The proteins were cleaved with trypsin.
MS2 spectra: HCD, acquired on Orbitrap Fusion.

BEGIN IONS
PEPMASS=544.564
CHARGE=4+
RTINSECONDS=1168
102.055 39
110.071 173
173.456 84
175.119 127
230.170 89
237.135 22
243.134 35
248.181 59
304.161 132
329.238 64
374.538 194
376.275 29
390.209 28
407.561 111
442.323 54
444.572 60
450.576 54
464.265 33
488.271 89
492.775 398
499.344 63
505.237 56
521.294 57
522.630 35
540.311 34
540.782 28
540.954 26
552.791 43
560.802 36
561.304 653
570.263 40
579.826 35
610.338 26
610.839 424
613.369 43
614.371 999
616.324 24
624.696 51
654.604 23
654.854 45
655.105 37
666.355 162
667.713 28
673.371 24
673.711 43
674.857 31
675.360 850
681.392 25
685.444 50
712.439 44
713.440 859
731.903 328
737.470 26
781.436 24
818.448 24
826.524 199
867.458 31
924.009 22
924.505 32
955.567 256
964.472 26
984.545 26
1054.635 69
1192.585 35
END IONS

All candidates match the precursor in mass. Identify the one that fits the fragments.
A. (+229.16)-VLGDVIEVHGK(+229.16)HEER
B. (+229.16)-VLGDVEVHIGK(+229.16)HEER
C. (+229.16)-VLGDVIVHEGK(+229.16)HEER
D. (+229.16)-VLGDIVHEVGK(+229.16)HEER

The answer is (+229.16)-VLGDVIEVHGK(+229.16)HEER, option A. How many b and y ions does each candidate match? 28 for A, 19 for B, 22 for C and 19 for D.

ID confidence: 0.99
Peak assignments:
614.371	b4
713.440	b5
675.360	y9++
561.304	y7++
610.839	y8++
492.775	y6++
731.903	y10++
955.567	b7
826.524	b6
374.538	y7+++
110.071	imm H
666.355	y9-H2O++
304.161	y2
175.119	y1
407.561	y8+++
230.170	tag ion
488.271	y10+++
1054.635	b8
329.238	b1
499.344	b3
521.294	y11+++
442.323	b2
450.576	y9+++
624.696	b13+++
685.444	a5
552.791	y7-NH3++
570.263	y4
102.055	imm E
243.134	IE internal
540.311	parent-NH3++++
464.265	y5++
924.505	y14++ M+1
867.458	y13++
667.713	b14+++
984.545	y6
681.392	GK(+229.16)HE internal
781.436	y11++
924.009	y14++
237.135	VH internal